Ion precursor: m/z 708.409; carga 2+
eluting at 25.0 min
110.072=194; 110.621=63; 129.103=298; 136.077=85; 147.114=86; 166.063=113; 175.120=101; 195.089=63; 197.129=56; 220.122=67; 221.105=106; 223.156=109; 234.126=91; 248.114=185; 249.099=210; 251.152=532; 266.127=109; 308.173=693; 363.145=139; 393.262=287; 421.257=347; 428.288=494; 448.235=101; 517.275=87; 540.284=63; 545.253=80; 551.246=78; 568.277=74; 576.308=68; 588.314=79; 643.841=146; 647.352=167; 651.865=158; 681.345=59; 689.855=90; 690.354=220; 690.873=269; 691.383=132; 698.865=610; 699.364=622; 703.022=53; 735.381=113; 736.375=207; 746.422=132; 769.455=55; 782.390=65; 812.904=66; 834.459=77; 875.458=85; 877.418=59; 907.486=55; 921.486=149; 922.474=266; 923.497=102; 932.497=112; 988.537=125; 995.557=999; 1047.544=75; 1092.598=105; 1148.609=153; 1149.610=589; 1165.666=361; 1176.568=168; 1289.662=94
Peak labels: 147.114 y1 +K, 428.288 y4 +PAL, 769.455 y8, 995.557 y10 +PE, 1165.666 y12 +GI, 651.865 y13++ +H, 251.152 b2 +LH, 308.173 b3 +G, 421.257 b4 +I, 647.352 b6 +PE, 988.537 b10, 129.103 y1-H2O, 223.156 a2, 393.262 a4, 568.277 internal PENGGI, 110.072 H immonium
ID: LHGIPENGGIPALK
Assignment confidence: 99%
Mods: none | Molecular formula: C64H106N18O18 | Calculated monoisotopic mass: 1414.7932 Da | Matched intensity: 42% | From protein: Cytosolic protein (GFC01_06780, A0A6N7IPJ2) | Location: 66-79

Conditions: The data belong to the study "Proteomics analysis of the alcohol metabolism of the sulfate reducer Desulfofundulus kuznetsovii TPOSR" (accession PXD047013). Organism(s): Desulfofundulus sp. TPOSR. Recorded for this sample: strain: TPOSR (DSM 110707); genome: GCF_011393055.1; material: cells; treatment: lactate (20 mM) as electron donor; time: mid-exponential phase. Protein cleavage by trypsin. Acquisition details: instrument Orbitrap Exploris 480, fragmentation HCD.